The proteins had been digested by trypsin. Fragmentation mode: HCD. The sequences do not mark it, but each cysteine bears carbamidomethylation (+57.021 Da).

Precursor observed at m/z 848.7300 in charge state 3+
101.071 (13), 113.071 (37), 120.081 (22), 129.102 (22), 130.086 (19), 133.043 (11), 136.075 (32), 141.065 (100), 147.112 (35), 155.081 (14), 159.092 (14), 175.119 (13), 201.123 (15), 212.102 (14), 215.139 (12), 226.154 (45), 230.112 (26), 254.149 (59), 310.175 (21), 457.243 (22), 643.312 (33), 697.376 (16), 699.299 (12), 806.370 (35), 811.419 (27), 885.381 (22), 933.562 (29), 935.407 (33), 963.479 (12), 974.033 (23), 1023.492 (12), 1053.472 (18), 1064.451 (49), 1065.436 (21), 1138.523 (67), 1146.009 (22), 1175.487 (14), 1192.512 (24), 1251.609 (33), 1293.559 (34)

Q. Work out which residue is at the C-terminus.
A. Lysine, symbol K.

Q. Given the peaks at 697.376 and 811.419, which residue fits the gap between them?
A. The difference is 114.043, which corresponds to asparagine (N), residue mass 114.043.

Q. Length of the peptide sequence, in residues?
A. Number of residues: 20.

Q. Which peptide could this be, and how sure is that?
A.
1) (+43.01)-PIWTRNPDDITQEEYGEFYK (confidence 0.99)

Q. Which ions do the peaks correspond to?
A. 147.112 y1 | 310.175 y2 | 457.243 y3 | 643.312 y5 | 806.370 y6 | 935.407 y7 | 1064.451 y8 | 1192.512 y9 | 1293.559 y10 | 1146.009 y18++ | 141.065 b1 | 254.149 b2 | 697.376 b5 | 811.419 b6 | 1023.492 b8 | 1138.523 b9 | 1251.609 b10 | 129.102 y1-H2O | 130.086 y1-NH3 | 1175.487 y9-NH3 | 113.071 a1 | 226.154 a2 | 212.102 int NP | 215.139 int IT | 230.112 int TQ | 101.071 imm Q | 120.081 imm F | 136.075 imm Y | 159.092 imm W

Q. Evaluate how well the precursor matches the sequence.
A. Since the calculated m/z is 848.7274, the error works out to +3.0 ppm.

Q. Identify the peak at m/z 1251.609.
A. The peak at m/z 1251.609 belongs to b10, i.e. the first 10 residues (PIWTRNPDDI), charge 1+.

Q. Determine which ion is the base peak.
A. Ion: b1. m/z: 141.065. Corresponds to the first residue (P), charge 1+.